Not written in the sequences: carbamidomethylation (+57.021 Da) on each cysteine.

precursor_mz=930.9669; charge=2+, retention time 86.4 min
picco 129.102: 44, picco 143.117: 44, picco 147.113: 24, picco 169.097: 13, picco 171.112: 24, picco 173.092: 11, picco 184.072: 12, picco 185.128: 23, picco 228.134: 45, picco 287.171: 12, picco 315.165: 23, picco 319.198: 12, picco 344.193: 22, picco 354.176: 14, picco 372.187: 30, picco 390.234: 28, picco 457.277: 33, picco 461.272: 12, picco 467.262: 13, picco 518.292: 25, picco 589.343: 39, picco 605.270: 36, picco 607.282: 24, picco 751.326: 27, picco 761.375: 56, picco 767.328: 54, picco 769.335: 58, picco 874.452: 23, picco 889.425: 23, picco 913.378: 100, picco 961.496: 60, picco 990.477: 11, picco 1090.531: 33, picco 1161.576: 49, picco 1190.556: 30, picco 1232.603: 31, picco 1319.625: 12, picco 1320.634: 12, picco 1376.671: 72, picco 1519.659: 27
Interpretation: GIGSGIGSAAESLGDAGAAATK 99%
Modified residues: none
Precursor mass error: -1.7 ppm
Share of listed intensity explained: 59%
Cleavages seen: 17 of 21
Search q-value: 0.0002
Precursor neutral mass: 1859.919 Da
Residues whose order the peaks leave open: G1-I2, G14-A16, A20-T21
Assigned peaks: 1376.671 -> y_16+, 961.496 -> y_11+, 761.375 -> y_9+, 1161.576 -> y_13+, 228.134 -> b_3+, 143.117 -> a_2+, 129.102 -> y_1-H2O+, 1090.531 -> y_12+, 1232.603 -> y_14+, 372.187 -> b_5+, 390.234 -> y_4+, 518.292 -> y_6+, 171.112 -> b_2+, 147.113 -> y_1+, 315.165 -> b_4+, 874.452 -> y_10+, 344.193 -> a_5+, 354.176 -> b_5-H2O+, 467.262 -> b_6-H2O+, 287.171 -> a_4+, 461.272 -> y_5+, 319.198 -> y_3+, 1320.634 -> y_15+ isotope, 1319.625 -> y_15+, 173.092 -> internal AT

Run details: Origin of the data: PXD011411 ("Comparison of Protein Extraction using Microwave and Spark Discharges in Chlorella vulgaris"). Biological source: Chlorella vulgaris. Experimental condition: material: whole cells; treatment: spark discharge; extract: pellet; time: directly processed. Protease used: trypsin. These are HCD spectra acquired on Q Exactive.